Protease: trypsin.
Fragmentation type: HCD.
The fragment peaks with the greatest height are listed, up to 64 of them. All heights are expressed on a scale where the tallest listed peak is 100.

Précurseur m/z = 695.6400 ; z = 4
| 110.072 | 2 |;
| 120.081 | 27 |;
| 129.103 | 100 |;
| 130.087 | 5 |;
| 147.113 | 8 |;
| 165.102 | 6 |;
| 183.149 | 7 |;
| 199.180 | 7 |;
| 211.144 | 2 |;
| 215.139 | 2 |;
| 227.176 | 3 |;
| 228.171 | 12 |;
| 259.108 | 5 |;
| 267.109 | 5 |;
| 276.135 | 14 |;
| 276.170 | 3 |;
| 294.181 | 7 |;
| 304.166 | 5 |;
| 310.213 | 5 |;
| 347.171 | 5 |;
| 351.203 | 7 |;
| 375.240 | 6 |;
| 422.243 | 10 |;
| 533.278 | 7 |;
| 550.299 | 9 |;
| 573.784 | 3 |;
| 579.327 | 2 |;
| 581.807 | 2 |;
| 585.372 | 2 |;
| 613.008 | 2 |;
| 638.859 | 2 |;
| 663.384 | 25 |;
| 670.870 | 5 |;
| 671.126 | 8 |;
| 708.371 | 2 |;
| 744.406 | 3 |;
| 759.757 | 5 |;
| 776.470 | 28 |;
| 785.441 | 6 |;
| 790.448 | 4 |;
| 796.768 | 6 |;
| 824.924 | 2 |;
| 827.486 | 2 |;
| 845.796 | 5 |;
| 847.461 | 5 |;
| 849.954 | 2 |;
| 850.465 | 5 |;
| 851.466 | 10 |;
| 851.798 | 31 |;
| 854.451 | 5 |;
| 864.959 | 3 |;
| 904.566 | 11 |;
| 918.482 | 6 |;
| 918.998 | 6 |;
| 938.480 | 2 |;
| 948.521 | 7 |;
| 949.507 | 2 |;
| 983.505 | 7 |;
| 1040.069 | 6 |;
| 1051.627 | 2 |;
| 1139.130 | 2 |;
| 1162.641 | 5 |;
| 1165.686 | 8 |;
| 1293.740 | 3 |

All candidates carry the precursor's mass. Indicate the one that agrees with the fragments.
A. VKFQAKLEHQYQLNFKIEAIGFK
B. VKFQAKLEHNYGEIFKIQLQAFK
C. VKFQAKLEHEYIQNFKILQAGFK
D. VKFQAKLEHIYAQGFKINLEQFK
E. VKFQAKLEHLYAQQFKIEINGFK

Selected: C, VKFQAKLEHEYIQNFKILQAGFK. Match counts for b and y ions: 10 for A, 10 for B, 21 for C, 10 for D and 10 for E.

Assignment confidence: firm, 99%
Marked peaks:
immonium H 110.072
immonium F 120.081
y1-H2O 129.103
y1-NH3 130.087
y1 147.113
internal IL-CO 199.180
b2-NH3 211.144
internal IL 227.176
b2 228.171
internal EH 267.109
internal FQ 276.135
y2-H2O 276.170
y2 294.181
internal FQA 347.171
y3 351.203
b3 375.240
y4 422.243
y5-NH3 533.278
y5 550.299
y11-NH3++ 638.859
y6 663.384
y22++++ 670.870
y22++++ isotope 671.126
y19+++ 759.757
y7 776.470
y13++ 785.441
y14++ 849.954
y21+++ 851.466
b14++ 864.959
y8 904.566
y15++ 918.482
b15++ 938.480
y9 1051.627
y19++ 1139.130
y10 1165.686
y11 1293.740